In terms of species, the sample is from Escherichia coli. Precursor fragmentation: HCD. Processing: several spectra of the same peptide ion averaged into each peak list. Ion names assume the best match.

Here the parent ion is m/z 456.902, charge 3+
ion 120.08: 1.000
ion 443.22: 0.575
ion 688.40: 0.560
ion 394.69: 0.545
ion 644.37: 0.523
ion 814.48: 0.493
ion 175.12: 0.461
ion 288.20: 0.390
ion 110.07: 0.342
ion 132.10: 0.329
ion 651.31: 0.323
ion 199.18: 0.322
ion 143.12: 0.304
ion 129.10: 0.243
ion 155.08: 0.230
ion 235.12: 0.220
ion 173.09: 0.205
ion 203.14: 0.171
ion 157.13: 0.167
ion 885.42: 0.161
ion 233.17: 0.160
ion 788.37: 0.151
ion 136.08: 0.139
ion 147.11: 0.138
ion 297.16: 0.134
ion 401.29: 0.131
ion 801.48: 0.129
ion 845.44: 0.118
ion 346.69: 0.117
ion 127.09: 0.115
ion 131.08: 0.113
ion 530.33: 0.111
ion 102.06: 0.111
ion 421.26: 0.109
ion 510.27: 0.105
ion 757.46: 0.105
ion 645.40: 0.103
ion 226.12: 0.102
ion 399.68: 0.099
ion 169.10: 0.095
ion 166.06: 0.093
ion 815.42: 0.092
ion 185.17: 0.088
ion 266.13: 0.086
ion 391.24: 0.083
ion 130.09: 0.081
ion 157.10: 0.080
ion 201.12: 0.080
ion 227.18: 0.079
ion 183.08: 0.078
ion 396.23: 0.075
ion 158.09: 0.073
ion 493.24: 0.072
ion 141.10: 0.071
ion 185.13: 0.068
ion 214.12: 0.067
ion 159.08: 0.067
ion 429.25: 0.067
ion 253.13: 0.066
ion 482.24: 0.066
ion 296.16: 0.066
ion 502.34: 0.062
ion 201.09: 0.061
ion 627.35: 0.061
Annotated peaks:
175.12	y1+
421.26	y3+
651.31	y5+
788.37	y6+
394.69	y6++
885.42	y7+
443.22	y7++
201.09	b2+
158.09	y1-NH3+
183.08	b2-H2O+
296.16	b3-H2O+
102.06	a1+
173.09	a2+
110.07	imm H
120.08	imm F
Peptide call: EALGLPHS[+27.9949]DVFR 99%
Chemical formula: C61H93N17O19; Calculated monoisotopic mass: 1367.6834 Da; Intensity explained: 36%; Backbone bonds with an ion: 6 of 11; Taxon: Escherichia coli; Order taken from the database: E1-A2, L3-L5, S8-D9, V10-F11